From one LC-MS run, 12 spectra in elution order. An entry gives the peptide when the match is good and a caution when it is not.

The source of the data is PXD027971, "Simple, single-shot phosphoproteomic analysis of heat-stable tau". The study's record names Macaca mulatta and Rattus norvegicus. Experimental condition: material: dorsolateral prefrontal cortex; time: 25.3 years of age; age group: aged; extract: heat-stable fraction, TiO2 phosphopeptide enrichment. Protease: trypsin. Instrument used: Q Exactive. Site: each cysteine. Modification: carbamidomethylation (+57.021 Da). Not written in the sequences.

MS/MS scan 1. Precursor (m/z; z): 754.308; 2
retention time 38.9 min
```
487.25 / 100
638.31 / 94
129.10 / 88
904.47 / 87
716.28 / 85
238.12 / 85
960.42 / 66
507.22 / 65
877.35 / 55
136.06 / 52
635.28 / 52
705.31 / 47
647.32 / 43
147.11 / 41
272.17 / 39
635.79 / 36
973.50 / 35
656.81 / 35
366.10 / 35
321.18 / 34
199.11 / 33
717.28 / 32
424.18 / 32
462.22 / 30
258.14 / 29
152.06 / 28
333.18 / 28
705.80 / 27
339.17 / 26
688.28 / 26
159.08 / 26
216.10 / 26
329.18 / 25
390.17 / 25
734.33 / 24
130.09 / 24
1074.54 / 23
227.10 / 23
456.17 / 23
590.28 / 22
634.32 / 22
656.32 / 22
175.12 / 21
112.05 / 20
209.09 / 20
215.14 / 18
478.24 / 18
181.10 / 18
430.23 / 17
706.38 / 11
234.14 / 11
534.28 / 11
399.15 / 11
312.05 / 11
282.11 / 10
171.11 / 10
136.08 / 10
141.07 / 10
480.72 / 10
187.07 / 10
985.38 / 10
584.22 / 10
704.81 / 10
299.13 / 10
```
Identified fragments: 147.11 y_1 +K; 234.14 y_2 +S; 321.18 y_3 +S; 534.28 y_5 +NV; 706.38 y_7 +AT; 904.47 y_9 +PT; 635.28 y_12^2+ +PTS(ph); 129.10 y_1-18; 130.09 y_1-17; 973.50 y_10-98; 487.25 y_10-98^2+; 1074.54 y_11-98; 141.07 b_2-98; 238.12 b_3-98; 339.17 b_4-98; 705.31 parent-98^2+; 366.10 internal PTS(ph)
Putative peptide: S(ph)APTS(ph)PTATNVSSK
Confidence: very high, 98%
Competing matches: -
Formula: C55H96N16O29P2 | Share of listed intensity explained: 35%

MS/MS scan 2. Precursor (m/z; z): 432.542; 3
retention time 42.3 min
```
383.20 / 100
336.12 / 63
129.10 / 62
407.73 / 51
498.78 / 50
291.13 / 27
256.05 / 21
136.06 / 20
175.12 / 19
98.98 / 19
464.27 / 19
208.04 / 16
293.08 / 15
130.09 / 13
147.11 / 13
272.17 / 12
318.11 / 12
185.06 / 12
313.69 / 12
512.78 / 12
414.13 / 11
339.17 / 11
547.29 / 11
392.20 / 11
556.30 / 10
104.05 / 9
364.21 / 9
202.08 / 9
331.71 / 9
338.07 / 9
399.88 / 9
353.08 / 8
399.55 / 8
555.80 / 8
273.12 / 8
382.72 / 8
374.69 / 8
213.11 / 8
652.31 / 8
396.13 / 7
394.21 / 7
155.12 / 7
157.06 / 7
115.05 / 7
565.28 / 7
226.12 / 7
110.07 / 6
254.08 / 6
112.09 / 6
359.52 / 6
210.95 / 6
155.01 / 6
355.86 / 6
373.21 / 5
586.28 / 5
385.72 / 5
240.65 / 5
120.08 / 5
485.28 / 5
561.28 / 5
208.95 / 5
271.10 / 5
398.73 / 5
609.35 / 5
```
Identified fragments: 175.12 y_1 +R; 373.21 y_3 +PT; 313.69 y_5^2+ +PR; 364.21 y_6^2+ +T; 407.73 y_7^2+ +S; 464.27 y_8^2+ +L; 202.08 b_2 +SN; 609.35 y_5-17; 398.73 y_7-18^2+; 498.78 y_9-98^2+; 555.80 y_10-98^2+; 185.06 b_2-17; 271.10 b_3-98; 399.88 parent-98^3+; 112.09 immonium R-17; 556.30 y_10-98^2+ M+1
Putative peptide: SNS(ph)LSTPRPTR
Confidence: very high, 99%
Competing matches: -
Formula: C49H87N18O21P | Share of listed intensity explained: 26%

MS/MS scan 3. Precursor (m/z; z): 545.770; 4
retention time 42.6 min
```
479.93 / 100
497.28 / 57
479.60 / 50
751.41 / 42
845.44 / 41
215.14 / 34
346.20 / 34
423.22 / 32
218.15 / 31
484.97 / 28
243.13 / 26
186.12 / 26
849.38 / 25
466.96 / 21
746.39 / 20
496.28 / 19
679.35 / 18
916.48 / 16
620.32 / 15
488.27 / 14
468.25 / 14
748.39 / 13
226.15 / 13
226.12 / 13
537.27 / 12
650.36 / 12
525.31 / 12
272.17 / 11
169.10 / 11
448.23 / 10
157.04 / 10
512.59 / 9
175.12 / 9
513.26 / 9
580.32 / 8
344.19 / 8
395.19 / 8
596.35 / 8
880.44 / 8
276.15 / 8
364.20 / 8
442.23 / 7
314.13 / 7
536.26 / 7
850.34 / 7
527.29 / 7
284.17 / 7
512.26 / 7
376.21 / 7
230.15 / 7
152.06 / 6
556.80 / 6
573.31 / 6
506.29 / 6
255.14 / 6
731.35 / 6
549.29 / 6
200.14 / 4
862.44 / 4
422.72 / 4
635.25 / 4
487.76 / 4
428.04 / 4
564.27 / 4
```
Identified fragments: 218.15 y_2 +AK; 549.29 y_5 +TTE; 620.32 y_6 +A; 748.39 y_7 +Q; 845.44 y_8 +P; 423.22 y_8^2+; 916.48 y_9 +A; 573.31 y_11^2+ +TK; 679.35 y_13^2+ +PD; 186.12 b_2 +GK; 344.19 b_4 +SA; 200.14 y_2-18; 731.35 y_7-17; 169.10 b_2-17; 255.14 b_3-18; 314.13 internal PDT; 442.23 internal KPDT; 513.26 internal PDTKA
Putative peptide: GKSASS(ph)PKPDTKAPQATTEAK
Confidence: moderate, 65%
Competing matches: GKSAS(ph)SPKPDTKAPQATTEAK (very low, 25%); GKS(ph)ASSPKPDTKAPQATTEAK (very low, 10%)
Protein: BM88 antigen (EGK_05829, A0A8J8Y4J7) | Location: 5-25

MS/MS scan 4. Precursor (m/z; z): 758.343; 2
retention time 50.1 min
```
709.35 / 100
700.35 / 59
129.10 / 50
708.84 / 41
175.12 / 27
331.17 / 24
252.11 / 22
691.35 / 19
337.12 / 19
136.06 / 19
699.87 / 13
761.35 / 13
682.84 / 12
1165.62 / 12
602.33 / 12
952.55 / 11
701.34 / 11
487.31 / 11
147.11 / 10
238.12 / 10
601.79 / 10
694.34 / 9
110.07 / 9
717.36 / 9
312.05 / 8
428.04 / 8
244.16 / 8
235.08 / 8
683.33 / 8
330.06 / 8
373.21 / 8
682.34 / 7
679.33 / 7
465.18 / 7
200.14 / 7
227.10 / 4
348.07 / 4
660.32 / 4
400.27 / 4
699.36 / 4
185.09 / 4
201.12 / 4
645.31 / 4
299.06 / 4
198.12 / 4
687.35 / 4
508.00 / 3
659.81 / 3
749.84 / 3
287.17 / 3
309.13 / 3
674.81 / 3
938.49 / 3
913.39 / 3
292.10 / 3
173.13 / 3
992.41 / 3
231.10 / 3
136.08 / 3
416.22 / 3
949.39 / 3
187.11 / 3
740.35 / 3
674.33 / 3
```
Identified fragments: 175.12 y_1 +R; 487.31 y_4 +VGR; 602.33 y_5 +D; 717.36 y_6 +D; 699.36 y_6-18; 700.35 y_6-17; 601.79 y_11-98^2+; 645.31 y_12-98^2+; 198.12 b_2-18; 701.34 b_7-98; 709.35 parent-98^2+; 749.84 parent-17^2+
Putative peptide: KSS(ph)TSIDDDVGRR
Confidence: low, 40%
Competing matches: KSSTS(ph)IDDDVGRR (very low, 30%); KSST(ph)SIDDDVGRR (very low, 25%)

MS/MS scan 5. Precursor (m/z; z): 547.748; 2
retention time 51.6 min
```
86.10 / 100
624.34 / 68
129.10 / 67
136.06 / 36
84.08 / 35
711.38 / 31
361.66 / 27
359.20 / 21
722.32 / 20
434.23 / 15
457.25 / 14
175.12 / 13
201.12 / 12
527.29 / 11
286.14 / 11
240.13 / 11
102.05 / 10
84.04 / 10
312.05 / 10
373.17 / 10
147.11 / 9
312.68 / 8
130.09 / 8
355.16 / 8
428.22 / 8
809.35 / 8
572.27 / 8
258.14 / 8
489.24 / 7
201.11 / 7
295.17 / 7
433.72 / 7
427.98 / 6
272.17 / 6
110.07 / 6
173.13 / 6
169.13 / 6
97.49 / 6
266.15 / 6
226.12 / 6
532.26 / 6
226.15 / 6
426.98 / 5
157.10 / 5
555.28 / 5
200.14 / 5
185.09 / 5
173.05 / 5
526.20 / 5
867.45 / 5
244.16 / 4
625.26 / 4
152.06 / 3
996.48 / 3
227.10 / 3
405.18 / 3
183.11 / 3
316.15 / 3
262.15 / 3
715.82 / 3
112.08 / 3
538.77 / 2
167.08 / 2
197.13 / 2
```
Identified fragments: 175.12 y_1 +R; 272.17 y_2 +P; 359.20 y_3 +S; 526.20 y_4 +S(ph); 722.32 y_6 +PV; 361.66 y_6^2+; 809.35 y_7 +S; 405.18 y_7^2+; 286.14 b_3 +LDG; 373.17 b_4 +S; 428.22 y_4-98; 527.29 y_5-98; 624.34 y_6-98; 312.68 y_6-98^2+; 711.38 y_7-98; 355.16 b_4-18; 201.12 a_2; 258.14 a_3; 157.10 internal SP-28; 167.08 internal SP-18; 169.13 internal PV-28; 173.05 internal DG; 185.09 internal SP; 197.13 internal PV; 86.10 immonium L/I
Putative peptide: LDGSPVS(ph)SPR
Confidence: high, 95%
Competing matches: -
Formula: C42H72N13O19P | Share of listed intensity explained: 53% | Protein: Zinc finger C3H1 domain-containing protein (ZFC3H1, G7N7N4) | Location: 946-955

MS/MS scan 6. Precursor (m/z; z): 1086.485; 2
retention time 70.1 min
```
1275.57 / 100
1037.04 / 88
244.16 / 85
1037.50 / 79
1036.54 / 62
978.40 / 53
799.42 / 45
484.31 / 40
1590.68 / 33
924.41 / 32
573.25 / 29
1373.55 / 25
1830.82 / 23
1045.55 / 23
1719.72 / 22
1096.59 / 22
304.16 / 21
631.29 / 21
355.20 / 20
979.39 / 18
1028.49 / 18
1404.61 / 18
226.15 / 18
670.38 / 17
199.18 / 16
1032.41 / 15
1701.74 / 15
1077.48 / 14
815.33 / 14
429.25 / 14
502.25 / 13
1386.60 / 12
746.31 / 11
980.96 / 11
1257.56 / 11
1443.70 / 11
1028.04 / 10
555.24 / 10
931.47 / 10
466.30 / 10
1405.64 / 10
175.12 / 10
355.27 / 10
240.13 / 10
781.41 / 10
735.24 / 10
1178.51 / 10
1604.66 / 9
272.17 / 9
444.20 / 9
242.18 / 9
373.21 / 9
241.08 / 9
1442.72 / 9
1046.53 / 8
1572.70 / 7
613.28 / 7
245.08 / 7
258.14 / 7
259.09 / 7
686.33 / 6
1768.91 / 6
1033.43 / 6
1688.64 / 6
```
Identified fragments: 244.16 y_2 +PK; 373.21 y_3 +E; 502.25 y_4 +E; 631.29 y_5 +E; 746.31 y_6 +D; 1373.55 y_11; 1688.64 y_14 +GEE; 355.27 b_3 +LLK; 484.31 b_4 +E; 670.38 b_6 +GE; 799.42 b_7 +E; 1096.59 b_10 +PTV; 226.15 y_2-18; 355.20 y_3-18; 613.28 y_5-18; 815.33 y_7-98; 978.40 y_8-98; 1178.51 y_10-98; 1275.57 y_11-98; 1404.61 y_12-98; 1590.68 y_14-98; 1719.72 y_15-98; 924.41 y_16-98^2+; 980.96 y_17-98^2+; 466.30 b_4-18; 781.41 b_7-18; 1443.70 b_13-98; 1830.82 b_16-98; 199.18 a_2; 1077.48 parent-18^2+; 240.13 internal KE-18; 241.08 internal EE-18; 242.18 internal LK; 245.08 internal DE; 258.14 internal KE; 259.09 internal EE; 444.20 internal KEGE
Putative peptide: LLKEGEEPTVYS(ph)DEEEPK
Confidence: very high, 99%
Competing matches: -
Formula: C91H143N20O39P | Share of listed intensity explained: 60% | Protein: Membrane-associated progesterone receptor component 1 (PGRMC1, H9ESH1) | Location: 170-187

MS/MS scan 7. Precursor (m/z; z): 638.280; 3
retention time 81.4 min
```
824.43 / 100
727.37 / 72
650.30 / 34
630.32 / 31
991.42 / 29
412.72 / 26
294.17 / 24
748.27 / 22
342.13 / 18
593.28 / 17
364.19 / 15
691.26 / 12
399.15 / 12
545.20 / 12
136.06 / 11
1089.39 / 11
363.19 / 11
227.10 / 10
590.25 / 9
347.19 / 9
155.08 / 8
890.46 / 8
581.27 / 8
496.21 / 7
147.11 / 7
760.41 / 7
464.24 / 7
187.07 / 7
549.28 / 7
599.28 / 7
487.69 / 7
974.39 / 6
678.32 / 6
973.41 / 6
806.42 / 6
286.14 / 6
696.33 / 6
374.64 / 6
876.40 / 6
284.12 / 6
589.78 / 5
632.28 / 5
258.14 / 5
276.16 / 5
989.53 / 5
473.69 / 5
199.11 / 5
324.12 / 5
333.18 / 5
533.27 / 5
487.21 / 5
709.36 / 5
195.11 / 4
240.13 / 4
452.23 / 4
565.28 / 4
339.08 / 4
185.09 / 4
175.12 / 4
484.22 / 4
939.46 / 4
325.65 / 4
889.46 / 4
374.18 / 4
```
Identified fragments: 147.11 y_1 +K; 276.16 y_2 +E; 347.19 y_3 +A; 533.27 y_4 +W; 630.32 y_5 +P; 727.37 y_6 +P; 364.19 y_6^2+; 824.43 y_7 +P; 412.72 y_7^2+; 939.46 y_8 +D; 294.17 b_2 +RH; 691.26 b_5 +S(ph)TE; 748.27 b_6 +G; 374.64 b_6^2+; 487.69 b_8^2+ +PE; 1089.39 b_9 +D; 545.20 b_9^2+; 258.14 y_2-18; 709.36 y_6-18; 806.42 y_7-18; 363.19 b_3-98; 464.24 b_4-98; 593.28 b_5-98; 650.30 b_6-98; 325.65 b_6-98^2+; 374.18 b_7-98^2+; 876.40 b_8-98; 991.42 b_9-98; 496.21 b_9-98^2+; 155.08 internal GP; 187.07 internal EG; 195.11 internal PP; 199.11 internal PE-28; 227.10 internal PE; 324.12 internal PED-18; 342.13 internal PED; 399.15 internal GPED; 452.23 internal PPWA; 484.22 internal PWAE; 549.28 internal PPPWA; 581.27 internal PPWAE; 678.32 internal PPPWAE
Putative peptide: RHS(ph)TEGPEDPPPWAEK
Confidence: high, 90%
Competing matches: RHST(ph)EGPEDPPPWAEK (very low, 10%)
Formula: C80H118N23O30P | Share of listed intensity explained: 82%

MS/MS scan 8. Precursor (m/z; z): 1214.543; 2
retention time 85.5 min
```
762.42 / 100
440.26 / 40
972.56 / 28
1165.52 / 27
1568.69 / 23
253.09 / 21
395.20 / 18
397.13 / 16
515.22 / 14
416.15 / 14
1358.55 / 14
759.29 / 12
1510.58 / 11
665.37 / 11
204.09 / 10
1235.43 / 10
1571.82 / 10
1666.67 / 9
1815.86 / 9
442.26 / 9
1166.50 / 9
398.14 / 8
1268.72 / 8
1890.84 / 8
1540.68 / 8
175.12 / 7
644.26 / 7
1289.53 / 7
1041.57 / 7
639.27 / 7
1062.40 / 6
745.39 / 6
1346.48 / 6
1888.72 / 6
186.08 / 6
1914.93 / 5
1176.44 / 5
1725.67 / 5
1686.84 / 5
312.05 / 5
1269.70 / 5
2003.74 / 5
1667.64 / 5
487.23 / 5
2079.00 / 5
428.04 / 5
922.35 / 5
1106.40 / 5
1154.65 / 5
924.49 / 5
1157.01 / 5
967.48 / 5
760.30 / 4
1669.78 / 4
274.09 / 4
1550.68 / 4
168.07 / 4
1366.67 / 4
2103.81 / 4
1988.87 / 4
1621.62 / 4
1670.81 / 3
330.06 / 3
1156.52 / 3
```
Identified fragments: 175.12 y_1 +R; 440.26 y_4 +PPA; 665.37 y_6 +PQ; 762.42 y_7 +P; 972.56 y_9 +PL; 1366.67 y_13; 1669.78 y_16 +SSE; 253.09 b_2 +HD; 416.15 b_3 +Y; 515.22 b_4 +V; 644.26 b_5 +E; 759.29 b_6 +D; 1062.40 b_9 +SSE; 1176.44 b_11 +GG; 1289.53 b_12 +L; 1666.67 b_15 +S(ph)PL; 745.39 y_7-17; 1041.57 y_10-98; 1154.65 y_11-98; 1571.82 y_16-98; 1686.84 y_17-98; 1815.86 y_18-98; 1914.93 y_19-98; 398.14 b_3-18; 1358.55 b_13-98; 1568.69 b_15-98; 1890.84 b_18-98; 487.23 a_4
Putative peptide: HDYVEDSSEGGLS(ph)PLPPQPPAR
Confidence: very high, 99%
Competing matches: -
Formula: C102H155N28O39P | Share of listed intensity explained: 62%

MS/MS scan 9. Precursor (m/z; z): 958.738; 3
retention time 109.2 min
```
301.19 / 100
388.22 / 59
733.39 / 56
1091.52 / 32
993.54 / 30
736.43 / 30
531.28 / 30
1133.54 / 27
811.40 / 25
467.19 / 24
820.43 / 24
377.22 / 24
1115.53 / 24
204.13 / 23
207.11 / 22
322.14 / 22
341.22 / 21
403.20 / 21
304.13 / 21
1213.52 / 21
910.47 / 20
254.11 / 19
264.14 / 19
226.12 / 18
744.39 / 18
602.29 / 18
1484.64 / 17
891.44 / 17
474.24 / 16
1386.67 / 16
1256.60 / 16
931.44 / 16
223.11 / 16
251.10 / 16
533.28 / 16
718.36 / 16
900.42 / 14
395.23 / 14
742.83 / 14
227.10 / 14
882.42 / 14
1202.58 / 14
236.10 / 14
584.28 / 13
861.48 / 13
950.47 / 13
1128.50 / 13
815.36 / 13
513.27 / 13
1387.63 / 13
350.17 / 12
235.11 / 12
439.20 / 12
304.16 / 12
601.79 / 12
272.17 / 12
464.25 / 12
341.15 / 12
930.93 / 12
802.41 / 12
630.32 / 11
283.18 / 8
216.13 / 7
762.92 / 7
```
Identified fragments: 204.13 y_2 +GK; 301.19 y_3 +P; 388.22 y_4 +S; 733.39 y_7 +PTF; 820.43 y_8 +S; 1133.54 y_11 +PSE; 1484.64 y_14 +PSS(ph); 742.83 y_14^2+; 235.11 b_2 +AY; 322.14 b_3 +S; 584.28 b_5 +YV; 283.18 y_3-18; 802.41 y_8-18; 931.44 y_9-18; 1115.53 y_11-18; 1202.58 y_12-98; 601.79 y_12-98^2+; 1386.67 y_14-98; 930.93 y_18-98^2+; 304.13 b_3-18; 467.19 b_4-18; 207.11 a_2; 223.11 internal YS-28; 251.10 internal YS; 350.17 internal SYV; 395.23 internal SPPL
Putative peptide: AYSYVASSSPPLS(ph)PSS(ph)PSESPTFSPGK
Confidence: low, 45%
Competing matches: AYSYVASSS(ph)PPLSPSS(ph)PSESPTFSPGK (very low, 10%); AYSYVASSSPPLS(ph)PSSPSES(ph)PTFSPGK (very low, 10%)

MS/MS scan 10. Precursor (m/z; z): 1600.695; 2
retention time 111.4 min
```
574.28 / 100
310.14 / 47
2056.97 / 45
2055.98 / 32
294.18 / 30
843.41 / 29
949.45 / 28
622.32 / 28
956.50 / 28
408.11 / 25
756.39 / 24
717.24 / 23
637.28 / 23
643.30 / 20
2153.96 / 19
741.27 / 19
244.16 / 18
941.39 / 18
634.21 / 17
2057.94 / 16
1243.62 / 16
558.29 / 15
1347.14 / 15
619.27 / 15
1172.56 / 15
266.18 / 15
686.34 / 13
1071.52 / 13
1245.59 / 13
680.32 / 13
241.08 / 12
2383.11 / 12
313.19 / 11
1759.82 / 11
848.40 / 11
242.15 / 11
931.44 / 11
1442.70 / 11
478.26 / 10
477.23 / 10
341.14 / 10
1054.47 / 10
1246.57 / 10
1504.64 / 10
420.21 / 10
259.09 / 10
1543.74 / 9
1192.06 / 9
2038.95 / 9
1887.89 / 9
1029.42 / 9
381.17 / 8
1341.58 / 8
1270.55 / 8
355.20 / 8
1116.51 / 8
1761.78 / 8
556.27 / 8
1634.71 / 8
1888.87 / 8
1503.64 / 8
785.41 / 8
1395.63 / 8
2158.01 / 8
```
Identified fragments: 420.21 y_4; 477.23 y_5 +G; 574.28 y_6 +P; 741.27 y_7 +S(ph); 941.39 y_9 +SL; 1054.47 y_10 +L; 1270.55 y_12 +TD; 1341.58 y_13 +A; 2153.96 y_22; 242.15 b_3 +AGL; 313.19 b_4 +A; 556.27 y_6-18; 643.30 y_7-98; 756.39 y_8-98; 843.41 y_9-98; 956.50 y_10-98; 1071.52 y_11-98; 1172.56 y_12-98; 1243.62 y_13-98; 1442.70 y_15-98; 1543.74 y_16-98; 1759.82 y_18-98; 1887.89 y_20-98; 2055.98 y_22-98; 2383.11 y_25-98; 1192.06 y_25-98^2+; 622.32 b_7-98; 848.40 b_9-98; 949.45 b_10-98; 1029.42 b_10-18; 341.14 internal PGGE; 408.11 internal PET(ph); 634.21 internal PET(ph)PE; 2056.97 y_22-98 M+1
Putative peptide: AGLAPET(ph)PETPAGASETAQATDLSLS(ph)PGGESK
Confidence: very high, 99%
Competing matches: -
Formula: C127H208N34O58P2 | Share of listed intensity explained: 61%

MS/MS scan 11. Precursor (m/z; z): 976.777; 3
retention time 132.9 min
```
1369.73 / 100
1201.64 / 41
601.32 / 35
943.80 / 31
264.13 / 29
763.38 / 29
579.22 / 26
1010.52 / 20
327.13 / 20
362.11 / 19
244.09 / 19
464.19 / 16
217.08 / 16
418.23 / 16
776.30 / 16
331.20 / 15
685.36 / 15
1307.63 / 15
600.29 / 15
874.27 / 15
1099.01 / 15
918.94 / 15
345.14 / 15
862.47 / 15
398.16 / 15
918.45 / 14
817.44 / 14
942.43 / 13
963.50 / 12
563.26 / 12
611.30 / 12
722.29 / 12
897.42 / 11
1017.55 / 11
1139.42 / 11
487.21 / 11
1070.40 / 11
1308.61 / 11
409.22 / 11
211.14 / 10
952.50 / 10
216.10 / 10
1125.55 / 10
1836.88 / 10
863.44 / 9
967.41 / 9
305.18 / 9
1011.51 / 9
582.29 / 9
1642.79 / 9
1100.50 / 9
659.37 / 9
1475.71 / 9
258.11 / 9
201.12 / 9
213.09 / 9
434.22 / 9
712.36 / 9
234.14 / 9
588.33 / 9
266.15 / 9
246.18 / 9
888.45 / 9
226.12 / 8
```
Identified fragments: 234.14 y_2 +SK; 331.20 y_3 +P; 418.23 y_4 +S; 588.33 y_6 +AV; 659.37 y_7 +A; 817.44 y_9 +SA; 409.22 y_9^2+; 1017.55 y_11 +SL; 1201.64 y_13 +PS; 601.32 y_13^2+; 1369.73 y_15 +PA; 685.36 y_15^2+; 1010.52 y_21^2+; 226.12 b_2 +QP; 863.44 y_19-98^2+; 266.15 internal PAP
Putative peptide: QPSWDQS(ph)PVSS(ph)TVPAPSSLSAAAVSPSK
Confidence: very low, 25%
Competing matches: QPSWDQS(ph)PVS(ph)STVPAPSSLSAAAVSPSK (very low, 20%); QPS(ph)WDQS(ph)PVSSTVPAPSSLSAAAVSPSK (very low, 20%); QPS(ph)WDQSPVSS(ph)TVPAPSSLSAAAVSPSK (very low, 5%)

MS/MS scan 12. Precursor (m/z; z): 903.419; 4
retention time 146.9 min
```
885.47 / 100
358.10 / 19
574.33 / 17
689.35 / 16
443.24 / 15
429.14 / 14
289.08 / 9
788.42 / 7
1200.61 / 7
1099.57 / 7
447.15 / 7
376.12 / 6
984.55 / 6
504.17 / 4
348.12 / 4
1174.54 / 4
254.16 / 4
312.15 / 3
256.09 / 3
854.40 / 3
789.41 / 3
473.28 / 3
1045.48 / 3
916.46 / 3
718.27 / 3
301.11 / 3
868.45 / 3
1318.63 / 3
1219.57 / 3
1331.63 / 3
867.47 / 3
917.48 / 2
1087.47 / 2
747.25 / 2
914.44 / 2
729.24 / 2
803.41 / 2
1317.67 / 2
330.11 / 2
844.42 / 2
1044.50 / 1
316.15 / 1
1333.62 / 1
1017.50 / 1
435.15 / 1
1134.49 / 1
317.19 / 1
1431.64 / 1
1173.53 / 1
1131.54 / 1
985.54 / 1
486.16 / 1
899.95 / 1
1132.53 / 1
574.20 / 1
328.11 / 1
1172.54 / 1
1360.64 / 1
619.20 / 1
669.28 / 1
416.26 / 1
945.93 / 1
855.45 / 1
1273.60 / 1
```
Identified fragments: 317.19 y_3 +AAR; 416.26 y_4 +V; 473.28 y_5 +G; 574.33 y_6 +T; 689.35 y_7 +D; 788.42 y_8 +V; 885.47 y_9 +P; 443.24 y_9^2+; 984.55 y_10 +V; 1099.57 y_11 +D; 1200.61 y_12 +T; 1331.63 y_13 +M; 289.08 b_2 +(ac)-MD; 376.12 b_3 +S; 447.15 b_4 +A; 504.17 b_5 +G; 747.25 b_7 +QD; 1087.47 b_10 +INL; 867.47 y_9-18; 868.45 y_9-17; 358.10 b_3-18; 429.14 b_4-18; 486.16 b_5-18; 729.24 b_7-18; 348.12 a_3; 301.11 internal GQD; 312.15 internal DVP; 316.15 internal LSD; 435.15 internal DSMT
Putative peptide: (ac)-MDSAGQDINLNS(ph)PNKGLLSDSMTDVPVDTGVAAR
Confidence: low, 60%
Competing matches: (ac)-MDSAGQDINLNSPNKGLLS(ph)DSMTDVPVDTGVAAR (very low, 15%); (ac)-MDSAGQDINLNSPNKGLLSDS(ph)MTDVPVDTGVAAR (very low, 10%)